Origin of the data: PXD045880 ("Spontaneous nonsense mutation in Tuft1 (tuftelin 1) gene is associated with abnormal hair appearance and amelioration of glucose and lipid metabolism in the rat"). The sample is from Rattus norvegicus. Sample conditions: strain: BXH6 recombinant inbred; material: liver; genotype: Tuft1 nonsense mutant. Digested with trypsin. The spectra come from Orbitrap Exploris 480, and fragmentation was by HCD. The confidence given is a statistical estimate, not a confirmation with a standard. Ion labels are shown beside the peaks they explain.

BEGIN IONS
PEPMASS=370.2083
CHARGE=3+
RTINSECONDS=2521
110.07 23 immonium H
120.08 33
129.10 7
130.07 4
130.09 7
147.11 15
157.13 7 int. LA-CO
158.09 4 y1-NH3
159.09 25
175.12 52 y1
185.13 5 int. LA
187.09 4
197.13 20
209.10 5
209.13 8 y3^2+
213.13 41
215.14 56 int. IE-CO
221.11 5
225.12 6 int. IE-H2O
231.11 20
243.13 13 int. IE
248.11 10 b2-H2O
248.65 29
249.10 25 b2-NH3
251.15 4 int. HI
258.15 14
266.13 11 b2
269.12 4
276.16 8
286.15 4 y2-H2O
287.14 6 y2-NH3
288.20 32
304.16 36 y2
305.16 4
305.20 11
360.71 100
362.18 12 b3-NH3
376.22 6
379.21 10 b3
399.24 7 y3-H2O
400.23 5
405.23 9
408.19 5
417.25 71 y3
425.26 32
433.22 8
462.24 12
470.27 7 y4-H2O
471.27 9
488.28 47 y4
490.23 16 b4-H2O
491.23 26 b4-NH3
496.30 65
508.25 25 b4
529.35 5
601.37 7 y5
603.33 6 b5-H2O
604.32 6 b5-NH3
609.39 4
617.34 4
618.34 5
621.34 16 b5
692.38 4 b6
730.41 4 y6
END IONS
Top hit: QHIELALER
Certainty: high
Modifications: none | Error: -0.5 ppm | Bonds covered: 7 of 8 | Protein match: MICOS complex subunit Mic60 (Immt, Q3KR86) | Measured neutral mass: 1107.603 Da